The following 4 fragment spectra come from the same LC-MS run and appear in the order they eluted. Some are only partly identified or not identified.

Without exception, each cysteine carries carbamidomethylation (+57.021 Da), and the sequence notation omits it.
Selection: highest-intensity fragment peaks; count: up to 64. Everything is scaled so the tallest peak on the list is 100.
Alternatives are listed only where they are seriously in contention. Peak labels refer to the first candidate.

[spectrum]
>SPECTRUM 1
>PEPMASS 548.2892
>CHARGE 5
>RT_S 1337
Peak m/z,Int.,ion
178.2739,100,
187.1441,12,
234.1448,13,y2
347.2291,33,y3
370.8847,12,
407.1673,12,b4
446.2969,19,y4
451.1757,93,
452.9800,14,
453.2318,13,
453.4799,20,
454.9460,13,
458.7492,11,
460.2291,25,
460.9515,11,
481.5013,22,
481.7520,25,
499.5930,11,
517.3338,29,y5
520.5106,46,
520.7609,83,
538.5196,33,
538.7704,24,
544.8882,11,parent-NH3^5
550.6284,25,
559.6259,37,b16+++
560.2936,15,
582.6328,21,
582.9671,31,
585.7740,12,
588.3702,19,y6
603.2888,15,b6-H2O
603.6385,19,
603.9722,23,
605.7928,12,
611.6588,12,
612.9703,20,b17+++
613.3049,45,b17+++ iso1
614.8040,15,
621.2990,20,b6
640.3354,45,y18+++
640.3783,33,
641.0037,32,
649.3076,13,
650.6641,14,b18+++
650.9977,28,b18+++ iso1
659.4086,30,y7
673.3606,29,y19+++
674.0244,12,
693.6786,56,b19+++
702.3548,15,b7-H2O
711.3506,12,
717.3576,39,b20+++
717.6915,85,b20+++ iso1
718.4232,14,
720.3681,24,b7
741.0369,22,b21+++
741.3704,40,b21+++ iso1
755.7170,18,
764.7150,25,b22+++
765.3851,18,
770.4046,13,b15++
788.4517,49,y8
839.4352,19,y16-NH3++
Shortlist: {"(-17.03)-QGTHITVVSHSRPVGHCLEAAAVLSK": "99%"}
Order not fixed by the main ion series: Q1-H4, I5-T6, S9-G15, S25-K26

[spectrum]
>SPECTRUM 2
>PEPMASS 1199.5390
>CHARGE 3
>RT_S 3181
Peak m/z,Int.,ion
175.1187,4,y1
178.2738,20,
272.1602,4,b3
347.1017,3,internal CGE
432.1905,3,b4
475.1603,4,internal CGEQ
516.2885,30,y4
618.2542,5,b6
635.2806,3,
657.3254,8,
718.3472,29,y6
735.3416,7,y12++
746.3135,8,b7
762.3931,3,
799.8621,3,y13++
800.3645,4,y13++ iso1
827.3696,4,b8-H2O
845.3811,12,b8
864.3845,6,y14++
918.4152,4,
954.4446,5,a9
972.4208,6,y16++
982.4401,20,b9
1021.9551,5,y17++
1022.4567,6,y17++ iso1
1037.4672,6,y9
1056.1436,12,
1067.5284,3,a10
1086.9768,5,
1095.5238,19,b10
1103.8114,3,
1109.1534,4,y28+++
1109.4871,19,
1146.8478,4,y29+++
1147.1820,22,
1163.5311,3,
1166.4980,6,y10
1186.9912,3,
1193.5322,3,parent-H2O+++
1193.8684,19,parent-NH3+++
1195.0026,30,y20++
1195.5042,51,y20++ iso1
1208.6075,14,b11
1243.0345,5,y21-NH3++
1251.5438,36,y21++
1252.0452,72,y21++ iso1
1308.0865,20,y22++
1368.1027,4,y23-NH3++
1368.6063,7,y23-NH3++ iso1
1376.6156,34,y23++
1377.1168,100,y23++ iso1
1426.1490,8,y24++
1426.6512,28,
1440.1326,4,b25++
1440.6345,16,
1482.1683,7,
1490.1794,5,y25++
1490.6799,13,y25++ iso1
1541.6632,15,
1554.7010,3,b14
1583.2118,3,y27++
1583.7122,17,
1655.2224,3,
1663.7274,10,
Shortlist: {"SALCGEQVHILGCEVSEEEFREGFDSDINNR": "99%"}
Order not fixed by the main ion series: S1-A2, G5-E6, G12-E14, S16-E17, F20-R21, G23-D25, S26-D27, I28-N30

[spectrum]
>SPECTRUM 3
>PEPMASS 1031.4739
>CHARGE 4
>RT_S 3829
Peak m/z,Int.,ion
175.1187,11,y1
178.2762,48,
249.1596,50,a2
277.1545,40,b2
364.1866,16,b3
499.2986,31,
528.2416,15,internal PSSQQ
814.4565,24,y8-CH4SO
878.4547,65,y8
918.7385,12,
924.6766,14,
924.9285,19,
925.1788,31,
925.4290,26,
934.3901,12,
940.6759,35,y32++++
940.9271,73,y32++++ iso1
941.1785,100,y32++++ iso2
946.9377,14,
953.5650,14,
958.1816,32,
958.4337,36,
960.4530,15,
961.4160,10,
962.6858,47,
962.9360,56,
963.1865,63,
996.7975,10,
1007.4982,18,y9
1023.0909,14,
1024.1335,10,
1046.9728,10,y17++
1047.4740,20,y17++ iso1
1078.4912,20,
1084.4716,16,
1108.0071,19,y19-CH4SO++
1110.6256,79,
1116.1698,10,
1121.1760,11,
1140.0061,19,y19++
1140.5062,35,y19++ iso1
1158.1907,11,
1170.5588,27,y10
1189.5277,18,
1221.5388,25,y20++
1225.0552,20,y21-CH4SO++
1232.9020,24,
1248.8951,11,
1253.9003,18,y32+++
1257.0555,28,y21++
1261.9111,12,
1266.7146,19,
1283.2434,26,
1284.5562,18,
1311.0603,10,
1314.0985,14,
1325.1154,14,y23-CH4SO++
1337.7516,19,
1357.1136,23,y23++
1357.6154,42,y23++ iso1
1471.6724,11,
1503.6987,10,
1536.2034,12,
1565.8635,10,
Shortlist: {"LYSPSSQQYQDISIAYGEHLMQEHM(+15.99)YEPAGLM(+15.99)FAR": "55%", "LYSPSSQQYQDISIAYGEHLM(+15.99)QEHMYEPAGLM(+15.99)FAR": "35%"}

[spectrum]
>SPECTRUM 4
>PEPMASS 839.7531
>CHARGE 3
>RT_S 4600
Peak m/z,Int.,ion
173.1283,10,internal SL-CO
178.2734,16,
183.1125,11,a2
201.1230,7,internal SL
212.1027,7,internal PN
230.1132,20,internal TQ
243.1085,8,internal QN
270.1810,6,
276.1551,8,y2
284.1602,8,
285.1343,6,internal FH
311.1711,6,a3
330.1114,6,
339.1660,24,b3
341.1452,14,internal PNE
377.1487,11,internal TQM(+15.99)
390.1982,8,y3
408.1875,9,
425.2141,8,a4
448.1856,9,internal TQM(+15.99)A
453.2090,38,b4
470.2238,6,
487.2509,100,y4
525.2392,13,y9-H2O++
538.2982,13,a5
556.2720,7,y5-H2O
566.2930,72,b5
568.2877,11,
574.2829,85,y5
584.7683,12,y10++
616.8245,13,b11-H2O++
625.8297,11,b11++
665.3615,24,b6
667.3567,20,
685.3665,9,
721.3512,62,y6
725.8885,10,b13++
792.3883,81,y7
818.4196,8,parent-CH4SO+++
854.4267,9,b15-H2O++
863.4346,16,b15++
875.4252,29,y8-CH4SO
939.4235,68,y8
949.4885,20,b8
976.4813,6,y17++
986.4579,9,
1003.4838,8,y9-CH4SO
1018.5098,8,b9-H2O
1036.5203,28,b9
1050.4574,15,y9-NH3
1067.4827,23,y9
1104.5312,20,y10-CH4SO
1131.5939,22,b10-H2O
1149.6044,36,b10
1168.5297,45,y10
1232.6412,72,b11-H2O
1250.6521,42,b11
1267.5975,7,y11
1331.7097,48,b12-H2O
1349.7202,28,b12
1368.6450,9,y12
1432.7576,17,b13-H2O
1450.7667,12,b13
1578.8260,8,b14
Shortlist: {"(-17.03)-QVQNLVFHSLTVTQM(+15.99)AFSPNEK": "99%"}
Order not fixed by the main ion series: Q1-Q3, F7-H8, E21-K22

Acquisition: Peptides were produced with trypsin as the protease. The experiment used Orbitrap Fusion Lumos as its mass spectrometer.